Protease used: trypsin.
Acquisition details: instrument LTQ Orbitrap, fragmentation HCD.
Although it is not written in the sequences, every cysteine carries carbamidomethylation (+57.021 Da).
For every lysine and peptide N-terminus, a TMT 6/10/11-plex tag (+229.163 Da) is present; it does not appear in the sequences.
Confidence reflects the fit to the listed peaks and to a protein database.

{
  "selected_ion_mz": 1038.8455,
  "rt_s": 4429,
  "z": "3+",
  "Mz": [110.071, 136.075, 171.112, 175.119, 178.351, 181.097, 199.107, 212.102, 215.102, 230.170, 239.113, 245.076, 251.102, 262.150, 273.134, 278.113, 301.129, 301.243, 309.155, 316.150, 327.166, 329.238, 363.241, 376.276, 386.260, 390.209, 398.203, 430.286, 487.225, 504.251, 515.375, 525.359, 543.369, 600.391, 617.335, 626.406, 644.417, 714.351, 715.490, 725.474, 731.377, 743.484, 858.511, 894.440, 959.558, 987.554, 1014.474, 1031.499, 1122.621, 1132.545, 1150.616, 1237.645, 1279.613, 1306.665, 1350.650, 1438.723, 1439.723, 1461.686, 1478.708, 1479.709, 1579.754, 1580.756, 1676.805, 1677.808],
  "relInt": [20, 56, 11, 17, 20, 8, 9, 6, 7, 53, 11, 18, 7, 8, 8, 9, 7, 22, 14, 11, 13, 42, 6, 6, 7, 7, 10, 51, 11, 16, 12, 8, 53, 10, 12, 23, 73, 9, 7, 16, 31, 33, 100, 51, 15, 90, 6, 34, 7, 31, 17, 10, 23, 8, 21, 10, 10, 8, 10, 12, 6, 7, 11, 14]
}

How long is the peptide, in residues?
25 residues in total.

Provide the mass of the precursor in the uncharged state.
Using (m/z − 1.00728) × 3, the mass is 3113.515 Da.

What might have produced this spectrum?
VTITVDEYSSNPTQAFTHYNINQSR, 0.99

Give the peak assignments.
[(110.071, "H immonium"), (136.075, "Y immonium"), (171.112, "int. PT-CO"), (175.119, "y1"), (181.097, "int. PT-H2O"), (199.107, "int. PT"), (212.102, "int. NP"), (215.102, "int. VD"), (230.170, "whole tag"), (239.113, "int. TH"), (245.076, "int. DE"), (251.102, "int. YS"), (262.150, "y2"), (273.134, "int. HY-CO"), (278.113, "int. YN"), (301.129, "int. HY"), (301.243, "a1"), (309.155, "int. PTQ-H2O"), (316.150, "int. TVD"), (327.166, "int. PTQ"), (329.238, "b1"), (390.209, "y3"), (398.203, "int. PTQA"), (430.286, "b2"), (487.225, "y4-NH3"), (504.251, "y4"), (515.375, "a3"), (525.359, "b3-H2O"), (543.369, "b3"), (617.335, "y5"), (626.406, "b4-H2O"), (644.417, "b4"), (714.351, "y6-NH3"), (715.490, "a5"), (725.474, "b5-H2O"), (731.377, "y6"), (743.484, "b5"), (858.511, "b6"), (894.440, "y7"), (959.558, "a7"), (987.554, "b7"), (1014.474, "y8-NH3"), (1031.499, "y8"), (1122.621, "a8"), (1132.545, "y9"), (1150.616, "b8"), (1237.645, "b9"), (1279.613, "y10"), (1306.665, "b10-H2O"), (1350.650, "y11"), (1438.723, "b11"), (1439.723, "b11 M+1"), (1461.686, "y12-NH3"), (1478.708, "y12"), (1479.709, "y12 M+1"), (1579.754, "y13"), (1580.756, "y13 M+1"), (1676.805, "y14"), (1677.808, "y14 M+1")]

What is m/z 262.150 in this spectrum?
The identity of the m/z 262.150 peak is y2: the last 2 residues (SR), charge 1+.

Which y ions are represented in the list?
y1, y2, y3, y4, y5, y6, y7, y8, y9, y10, y11, y12, y13 and y14.

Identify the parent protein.
Metallophosphoesterase MPPED2 (MPPED2, Q15777, Homo sapiens), residues 11 to 35 (shared; other genes: 1).

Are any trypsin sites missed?
None present.